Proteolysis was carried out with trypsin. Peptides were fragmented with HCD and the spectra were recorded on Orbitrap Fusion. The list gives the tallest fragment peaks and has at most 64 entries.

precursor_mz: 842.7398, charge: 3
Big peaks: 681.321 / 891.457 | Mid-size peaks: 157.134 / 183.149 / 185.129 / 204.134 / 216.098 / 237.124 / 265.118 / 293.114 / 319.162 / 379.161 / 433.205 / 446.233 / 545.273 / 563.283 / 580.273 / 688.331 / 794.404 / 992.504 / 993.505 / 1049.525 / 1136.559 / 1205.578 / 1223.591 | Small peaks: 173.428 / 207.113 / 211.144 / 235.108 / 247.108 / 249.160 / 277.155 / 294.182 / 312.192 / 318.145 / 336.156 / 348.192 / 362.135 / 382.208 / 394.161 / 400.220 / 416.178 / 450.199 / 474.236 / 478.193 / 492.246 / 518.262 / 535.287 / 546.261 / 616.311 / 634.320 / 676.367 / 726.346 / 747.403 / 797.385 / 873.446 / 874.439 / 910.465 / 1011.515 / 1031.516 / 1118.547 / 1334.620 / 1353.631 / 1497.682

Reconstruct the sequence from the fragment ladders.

Neutral mass 2525.198 Da (precursor m/z 842.7398, 3+).

Here is the y series, read from the C-terminus and starting from water plus a proton (19.018):
y2 204.134: +185.116 = a gap that fits G + K (order open)
y3 319.162: +115.028 = D
y4 433.205: +114.043 = N
y5 580.273: +147.068 = F
y6 681.321: +101.048 = T
y7 794.404: +113.083 = L/I
y8 891.457: +97.053 = P
y9 992.504: +101.047 = T
y10 1049.525: +57.021 = G
y11 1136.559: +87.034 = S
y12 1223.591: +87.032 = S
Delta mass, final y ion to intact peptide (MH+): 1302.61 = a gap (residues unknown)

Here is the b series, read from the N-terminus and starting from a proton (1.007):
b2 185.129: +184.122 = a gap that fits A + L/I (order open)
b4 400.220: +215.091 = a gap that fits N + T, or Q + S (order open)
b5 563.283: +163.063 = Y
b6 676.367: +113.084 = L/I
b7 747.403: +71.036 = A
b8 910.465: +163.062 = Y
b9 1011.515: +101.050 = T

Between the cleavages of b 1011.515 and y 1223.591, by the precursor mass: 292.11 = a gap that fits E + Y (order open)

So far the sequence reads [184.122][215.091]YLAYT[292.11]SSGTPLTFND[185.116], with masses in place of the unread parts. I and L are not distinguished.

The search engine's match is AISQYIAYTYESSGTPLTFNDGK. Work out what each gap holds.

AI weighs 184.121, for the gap of 184.122.
SQ weighs 215.091, for the gap of 215.091.
YE weighs 292.106, for the gap of 292.11.
GK weighs 185.116, for the gap of 185.116.
Total: 2525.196 Da calculated, 2525.198 Da from the precursor.

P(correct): 0.99
Interpreted peaks: 157.134 a2 | 183.149 int. PL-CO | 185.129 b2 | 204.134 y2 | 207.113 int. AY-CO | 211.144 int. PL | 216.098 int. SQ | 235.108 int. AY | 237.124 int. YT-CO | 247.108 int. YT-H2O | 249.160 int. YI-CO | 265.118 int. YT | 277.155 int. YI | 293.114 int. YE | 294.182 int. TPL-H2O | 312.192 int. TPL | 318.145 int. AYT-H2O | 319.162 y3 | 336.156 int. AYT | 348.192 int. YIA | 379.161 int. SQY | 382.208 b4-H2O | 394.161 int. TYE | 400.220 b4 | 416.178 y4-NH3 | 433.205 y4 | 446.233 y8^2 | 478.193 int. TFND | 492.246 int. ISQY | 535.287 a5 | 545.273 b5-H2O | 546.261 b5-NH3 | 563.283 b5 | 580.273 y5 | 676.367 b6 | 681.321 y6 | 688.331 int. PLTFND | 747.403 b7 | 794.404 y7 | 873.446 y8-H2O | 874.439 y8-NH3 | 891.457 y8 | 910.465 b8 | 992.504 y9 | 993.505 b9-H2O | 1011.515 b9 | 1031.516 y10-H2O | 1049.525 y10 | 1118.547 y11-H2O | 1136.559 y11 | 1205.578 y12-H2O | 1223.591 y12 | 1334.620 y13-H2O | 1497.682 y14-H2O